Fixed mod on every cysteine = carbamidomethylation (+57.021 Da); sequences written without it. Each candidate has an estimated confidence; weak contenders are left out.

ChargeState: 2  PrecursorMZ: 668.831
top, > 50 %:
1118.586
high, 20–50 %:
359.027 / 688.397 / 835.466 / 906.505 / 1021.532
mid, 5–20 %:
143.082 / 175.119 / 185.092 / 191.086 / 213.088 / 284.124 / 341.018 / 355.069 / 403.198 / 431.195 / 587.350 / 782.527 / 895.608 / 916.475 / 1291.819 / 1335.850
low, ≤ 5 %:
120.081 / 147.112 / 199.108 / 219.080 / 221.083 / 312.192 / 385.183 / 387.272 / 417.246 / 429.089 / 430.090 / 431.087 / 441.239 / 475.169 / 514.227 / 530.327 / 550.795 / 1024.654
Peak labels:
120.081 immonium F
175.119 y1
185.092 int(PD-CO)
191.086 a2
213.088 int(PD)
219.080 b2
284.124 int(PDA)
417.246 y3
431.195 int(PDAF)
530.327 y4
550.795 y10-H2O++
587.350 y5
688.397 y6
835.466 y7
906.505 y8
1021.532 y9
1118.586 y10
Leading candidate: SMPDAFTGLLER (confidence 99%)
PTMs: none
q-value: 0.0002
Protein match: Myotubularin-related protein 5 isoform X1 (LOC113500310, A0A7E5W9H4)
Location: 1672-1683
Measured neutral mass: 1335.647 Da
Stretches of unproven order: S1-M2, L10-E11

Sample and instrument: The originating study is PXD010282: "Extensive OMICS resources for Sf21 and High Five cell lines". The study covers Spodoptera frugiperda and Trichoplusia ni. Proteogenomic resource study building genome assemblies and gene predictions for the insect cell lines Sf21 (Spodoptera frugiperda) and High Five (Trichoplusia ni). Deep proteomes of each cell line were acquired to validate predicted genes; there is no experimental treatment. The sample: strain: High Five; material: cells; extract: tryptic peptides, high pH reversed-phase prefractionated; method: MaxQuant Andromeda peak list, HCD FTMS. For digestion, trypsin was used. Multiply charged fragments may be listed at their singly charged m/z, since the data were charge-deconvoluted.